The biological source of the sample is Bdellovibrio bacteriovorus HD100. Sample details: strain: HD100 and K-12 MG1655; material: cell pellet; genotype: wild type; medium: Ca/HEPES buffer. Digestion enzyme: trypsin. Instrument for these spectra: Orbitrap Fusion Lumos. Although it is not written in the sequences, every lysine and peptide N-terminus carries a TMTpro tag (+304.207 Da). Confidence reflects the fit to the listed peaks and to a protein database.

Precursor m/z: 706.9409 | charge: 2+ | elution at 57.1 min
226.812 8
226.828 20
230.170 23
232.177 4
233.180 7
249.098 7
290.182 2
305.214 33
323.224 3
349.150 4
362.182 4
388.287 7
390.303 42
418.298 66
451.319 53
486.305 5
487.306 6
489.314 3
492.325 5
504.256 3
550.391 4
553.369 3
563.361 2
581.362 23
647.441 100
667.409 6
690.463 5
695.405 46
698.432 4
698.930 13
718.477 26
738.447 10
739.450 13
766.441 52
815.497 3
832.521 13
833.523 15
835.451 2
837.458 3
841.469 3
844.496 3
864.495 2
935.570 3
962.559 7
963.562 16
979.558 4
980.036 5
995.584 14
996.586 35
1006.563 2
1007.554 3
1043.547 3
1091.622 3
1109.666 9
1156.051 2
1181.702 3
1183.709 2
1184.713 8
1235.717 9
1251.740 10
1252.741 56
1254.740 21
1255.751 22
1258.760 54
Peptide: IYNAPVK
ID confidence: 99%
Not ruled out: none in contention
PTMs: only the fixed ones; Backbone bonds with an ion: 6 of 6; Protein match: Activator of Hsp90 ATPase homologue 1/2-like C-terminal domain-containing protein (Bd3667, Q6MH87); Residues: 15-21; Measured neutral mass: 1411.867 Da; Order not shown by the fragments: none
Peak labels: 647.441 [y3] | 418.298 [b1] | 451.319 [y1] | 766.441 [b4] | 695.405 [b3] | 390.303 [a1] | 305.214 [intact tag] | 718.477 [y4] | 581.362 [b2] | 995.584 [y6] | 832.521 [y5] | 738.447 [a4] | 962.559 [b6] | 667.409 [a3] | 550.391 [y2] | 698.432 [precursor-NH3^2] | 349.150 [internal YNA] | 553.369 [a2] | 815.497 [y5-NH3]